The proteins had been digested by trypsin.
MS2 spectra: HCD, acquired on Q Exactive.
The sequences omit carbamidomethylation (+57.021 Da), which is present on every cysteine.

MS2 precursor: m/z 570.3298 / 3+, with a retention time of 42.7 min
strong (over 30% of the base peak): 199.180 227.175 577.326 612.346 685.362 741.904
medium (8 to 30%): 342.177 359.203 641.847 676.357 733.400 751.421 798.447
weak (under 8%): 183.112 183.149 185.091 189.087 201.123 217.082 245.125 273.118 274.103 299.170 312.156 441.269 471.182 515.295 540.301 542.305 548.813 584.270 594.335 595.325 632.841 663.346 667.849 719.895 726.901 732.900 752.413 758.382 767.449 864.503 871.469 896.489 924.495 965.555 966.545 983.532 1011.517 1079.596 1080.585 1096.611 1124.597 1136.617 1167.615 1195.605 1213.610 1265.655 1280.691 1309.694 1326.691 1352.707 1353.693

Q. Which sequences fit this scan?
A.
#1 LLISEGNTLRPGVPSR - firm

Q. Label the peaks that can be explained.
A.
y3 +PSR: 359.203
y5 +GV: 515.295
y6 +P: 612.346
y8^2 +LR: 441.269
y10 +NT: 1096.611
y10^2: 548.813
y11^2 +G: 577.326
y12^2 +E: 641.847
y13^2 +S: 685.362
y14^2 +I: 741.904
y15^2 +L: 798.447
b2 +LL: 227.175
y2-17: 245.125
y3-17: 342.177
y6-18: 594.335
y6-17: 595.325
y7-17: 751.421
y8-17: 864.503
y9-17: 965.555
y10-17: 1079.596
y10-17^2: 540.301
y11-17: 1136.617
y12-17: 1265.655
y12-18^2: 632.841
y13-18^2: 676.357
y14-18^2: 732.900
b9-17: 924.495
a2: 199.180
IS-18 internal: 183.112
PS internal: 185.091
SE-28 internal: 189.087
IS internal: 201.123
SE internal: 217.082
GNT internal: 273.118
SEG internal: 274.103
y14-18^2+i: 733.400

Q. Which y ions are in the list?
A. y3, y5, y6, y8, y10, y11, y12, y13, y14 and y15.

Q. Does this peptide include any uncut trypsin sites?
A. No missed sites.

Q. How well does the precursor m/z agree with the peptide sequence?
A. The calculated m/z equals 570.3283; accordingly, the error equals +2.6 ppm.